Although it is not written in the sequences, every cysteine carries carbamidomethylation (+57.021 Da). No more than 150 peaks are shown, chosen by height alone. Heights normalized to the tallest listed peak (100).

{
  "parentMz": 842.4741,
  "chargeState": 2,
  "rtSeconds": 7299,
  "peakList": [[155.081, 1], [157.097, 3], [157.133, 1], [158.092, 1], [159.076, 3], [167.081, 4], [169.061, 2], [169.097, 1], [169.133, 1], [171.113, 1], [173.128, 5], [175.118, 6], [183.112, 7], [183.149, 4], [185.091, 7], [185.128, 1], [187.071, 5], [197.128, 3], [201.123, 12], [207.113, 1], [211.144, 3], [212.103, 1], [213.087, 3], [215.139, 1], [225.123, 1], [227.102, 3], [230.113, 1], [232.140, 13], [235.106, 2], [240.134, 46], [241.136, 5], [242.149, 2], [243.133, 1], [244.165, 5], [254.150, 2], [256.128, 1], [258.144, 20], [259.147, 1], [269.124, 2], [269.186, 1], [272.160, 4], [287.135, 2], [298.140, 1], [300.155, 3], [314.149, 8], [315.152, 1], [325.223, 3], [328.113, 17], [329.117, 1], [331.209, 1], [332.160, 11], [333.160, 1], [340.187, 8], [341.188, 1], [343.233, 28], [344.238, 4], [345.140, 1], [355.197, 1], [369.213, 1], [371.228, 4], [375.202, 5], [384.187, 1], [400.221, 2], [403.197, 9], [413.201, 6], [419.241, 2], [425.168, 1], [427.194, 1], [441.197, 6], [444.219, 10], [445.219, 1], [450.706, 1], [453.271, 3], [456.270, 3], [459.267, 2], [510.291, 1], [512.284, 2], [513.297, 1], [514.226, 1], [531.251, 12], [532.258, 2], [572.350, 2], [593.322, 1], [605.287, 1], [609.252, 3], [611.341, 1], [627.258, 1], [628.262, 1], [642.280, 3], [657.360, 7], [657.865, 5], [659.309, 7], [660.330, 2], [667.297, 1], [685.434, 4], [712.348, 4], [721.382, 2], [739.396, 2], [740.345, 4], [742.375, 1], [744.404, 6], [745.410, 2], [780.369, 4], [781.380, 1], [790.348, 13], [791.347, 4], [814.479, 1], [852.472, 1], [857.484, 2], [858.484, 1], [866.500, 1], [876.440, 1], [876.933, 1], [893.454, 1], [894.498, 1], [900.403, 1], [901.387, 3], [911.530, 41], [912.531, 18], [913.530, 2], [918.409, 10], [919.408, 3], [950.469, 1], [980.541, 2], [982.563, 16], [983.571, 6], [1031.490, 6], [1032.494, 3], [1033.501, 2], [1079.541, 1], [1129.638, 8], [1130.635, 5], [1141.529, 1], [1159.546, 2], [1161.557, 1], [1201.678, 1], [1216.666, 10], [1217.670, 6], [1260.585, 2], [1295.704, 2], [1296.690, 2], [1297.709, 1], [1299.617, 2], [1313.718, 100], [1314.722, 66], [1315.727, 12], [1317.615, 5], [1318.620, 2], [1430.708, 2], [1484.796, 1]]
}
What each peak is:
- 157.097: internal-GV
- 158.092: y1-NH3
- 159.076: internal-TG
- 167.081: internal-PS-H2O
- 169.097: internal-AP
- 171.113: internal-GI
- 173.128: a2
- 175.118: y1
- 183.112: b2-H2O
- 183.149: internal-IP-CO
- 185.091: internal-PS
- 201.123: b2
- 207.113: internal-SF-CO
- 211.144: internal-IP
- 215.139: internal-EL-CO
- 225.123: internal-EL-H2O
- 227.102: internal-PE
- 235.106: internal-SF
- 240.134: b3-H2O
- 241.136: b3-H2O M+1
- 242.149: internal-LQ
- 243.133: internal-EL
- 254.150: internal-TGI-H2O
- 258.144: b3
- 259.147: b3 M+1
- 272.160: internal-TGI
- 298.140: internal-APE
- 314.149: internal-PSF-H2O
- 315.152: internal-PSF-H2O M+1
- 331.209: y3
- 332.160: internal-PSF
- 333.160: internal-PSF M+1
- 340.187: internal-PEL
- 341.188: internal-PEL M+1
- 343.233: a4
- 344.238: a4 M+1
- 355.197: internal-GIPS
- 369.213: internal-TGIP
- 371.228: b4
- 403.197: internal-PSFA
- 453.271: internal-PELL
- 456.270: y8++
- 459.267: y4
- 572.350: y5
- 657.360: y12++
- 657.865: y12++ M+1
- 685.434: y6
- 814.479: y7
- 894.498: y8-NH3
- 911.530: y8
- 912.531: y8 M+1
- 913.530: y8 M+2
- 982.563: y9
- 983.571: y9 M+1
- 1129.638: y10
- 1130.635: y10 M+1
- 1216.666: y11
- 1217.670: y11 M+1
- 1295.704: y12-H2O
- 1296.690: y12-NH3
- 1313.718: y12
- 1314.722: y12 M+1
- 1315.727: y12 M+2
Putative IDs:
* VTGIPSFAPELLQGVR (very strong)
PTMs: none | Elemental formula: C77H126N20O22 | Theoretical neutral mass: 1682.9356 Da | Error: -1.1 ppm | Protein match: Peptide chain release factor 3 (prfC, Q5LQ01) | Residues: 392-407 | Organism: Ruegeria pomeroyi | Observed mass: 1682.934 Da | Order not fixed by the main ion series: V1-T2, G14-V15

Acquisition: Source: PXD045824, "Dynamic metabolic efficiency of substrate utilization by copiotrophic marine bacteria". Organisms in this study: Alteromonas macleodii and Ruegeria pomeroyi DSS-3. Sample details: strain: DSS-3; material: cells; medium: acetate. Protease: trypsin. The data come from Orbitrap Fusion.